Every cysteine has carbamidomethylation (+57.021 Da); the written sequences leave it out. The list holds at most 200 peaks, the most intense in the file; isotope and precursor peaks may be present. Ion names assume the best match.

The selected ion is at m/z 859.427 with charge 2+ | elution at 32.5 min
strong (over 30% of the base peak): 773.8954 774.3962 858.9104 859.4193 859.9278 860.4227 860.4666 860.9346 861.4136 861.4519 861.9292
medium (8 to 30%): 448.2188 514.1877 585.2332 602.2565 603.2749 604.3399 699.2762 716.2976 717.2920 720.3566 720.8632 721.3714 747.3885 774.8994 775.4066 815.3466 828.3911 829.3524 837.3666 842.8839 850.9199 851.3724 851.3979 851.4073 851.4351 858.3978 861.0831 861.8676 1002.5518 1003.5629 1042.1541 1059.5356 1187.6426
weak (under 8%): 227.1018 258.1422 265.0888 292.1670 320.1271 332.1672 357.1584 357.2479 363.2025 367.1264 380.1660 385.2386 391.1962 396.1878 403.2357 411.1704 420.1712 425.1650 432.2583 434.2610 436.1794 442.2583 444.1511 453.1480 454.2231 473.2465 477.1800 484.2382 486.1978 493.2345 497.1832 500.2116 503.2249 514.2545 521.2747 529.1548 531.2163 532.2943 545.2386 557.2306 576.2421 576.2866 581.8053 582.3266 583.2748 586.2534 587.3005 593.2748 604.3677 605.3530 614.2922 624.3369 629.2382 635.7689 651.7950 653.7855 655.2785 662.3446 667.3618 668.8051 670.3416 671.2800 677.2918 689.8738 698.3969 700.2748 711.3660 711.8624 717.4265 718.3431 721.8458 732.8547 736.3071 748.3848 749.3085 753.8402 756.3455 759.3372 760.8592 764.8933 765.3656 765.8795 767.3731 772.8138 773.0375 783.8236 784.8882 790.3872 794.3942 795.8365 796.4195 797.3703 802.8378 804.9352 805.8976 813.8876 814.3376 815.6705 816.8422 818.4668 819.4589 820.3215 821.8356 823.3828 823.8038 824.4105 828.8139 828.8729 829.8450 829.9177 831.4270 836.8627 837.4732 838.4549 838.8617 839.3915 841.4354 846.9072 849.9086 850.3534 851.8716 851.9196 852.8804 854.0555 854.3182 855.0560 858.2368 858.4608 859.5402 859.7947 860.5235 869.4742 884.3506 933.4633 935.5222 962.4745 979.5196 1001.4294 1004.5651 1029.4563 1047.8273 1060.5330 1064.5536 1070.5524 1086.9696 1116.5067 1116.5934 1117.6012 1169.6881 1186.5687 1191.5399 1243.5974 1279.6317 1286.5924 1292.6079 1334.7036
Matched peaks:
ion	m/z
y4	432.2583
y6 +AT	604.3399
y7 +I	717.4265
y8 +T	818.4668
y10 +PS	1002.5518
y11 +N	1116.5934
y12 +A	1187.6426
y13 +F	1334.7036
y15++ +PD	773.8954
b5	531.2163
b6 +A	602.2565
b7 +N	716.2976
b10 +PST	1001.4294
b13 +IAT	1286.5924
y15-H2O++	764.8933
b4-NH3	367.1264
b5-NH3	514.1877
b6-NH3	585.2332
b7-NH3	699.2762
a5	503.2249
prec-NH3++	850.9199
internal GSL	258.1422
b7-NH3 M+1	700.2748
y15++ M+1	774.3962
y15++ M+2	774.8994
y15++ M+3	775.4066
y10 M+1	1003.5629
y10 M+2	1004.5651
y11 M+1	1117.6012
Top candidate: GNPDFANPSTIATGSLR, probability 0.99
Mods: none
Intensity explained: 23%
Precursor neutral mass: 1716.839 Da
Order not fixed by the main ion series: G1-N2, P3-D4, P8-S9, A12-T13, G14-R17

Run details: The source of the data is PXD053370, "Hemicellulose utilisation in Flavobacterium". The sample analysed here came from Flavobacterium sp. F52. Sample details: material: whole cells; medium: minimal A medium with glucose. The peptides result from digestion with trypsin. Instrument used: Orbitrap Fusion.